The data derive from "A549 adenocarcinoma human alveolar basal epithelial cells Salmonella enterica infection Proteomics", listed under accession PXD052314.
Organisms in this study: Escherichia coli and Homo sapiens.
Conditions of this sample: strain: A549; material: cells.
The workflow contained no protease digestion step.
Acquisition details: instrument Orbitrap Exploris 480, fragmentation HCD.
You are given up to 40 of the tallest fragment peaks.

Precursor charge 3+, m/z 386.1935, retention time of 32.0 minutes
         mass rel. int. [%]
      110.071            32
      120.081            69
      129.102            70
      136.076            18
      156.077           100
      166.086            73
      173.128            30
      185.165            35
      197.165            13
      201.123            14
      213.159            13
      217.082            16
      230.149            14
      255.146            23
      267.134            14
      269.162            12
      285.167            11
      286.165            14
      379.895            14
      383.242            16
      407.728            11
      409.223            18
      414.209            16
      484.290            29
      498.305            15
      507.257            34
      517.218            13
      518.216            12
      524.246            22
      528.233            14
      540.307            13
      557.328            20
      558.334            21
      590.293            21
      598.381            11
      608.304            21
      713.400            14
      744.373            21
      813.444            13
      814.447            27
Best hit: PDTVDMTKIH
Reliability: near certain, 99%
Mods: none
Formula: C49H81N13O17S
Explained intensity: 20%
Cleavages seen: 5 of 9
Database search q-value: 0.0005
From protein: Ubiquitin-conjugating enzyme E2 Z (UBE2Z, Q9H832)
Neutral mass: 1155.559 Da
Fragment assignments: {"110.071": "H immonium", "156.077": "y1", "269.162": "y2", "498.305": "y4", "528.233": "b5", "744.373": "y6"}
Probably mixed in: RQECLDSRF (3+, m/z 385.19): y1 166.086, b2 285.167, y3 409.223, b3 414.209, b4 517.218, y4 524.246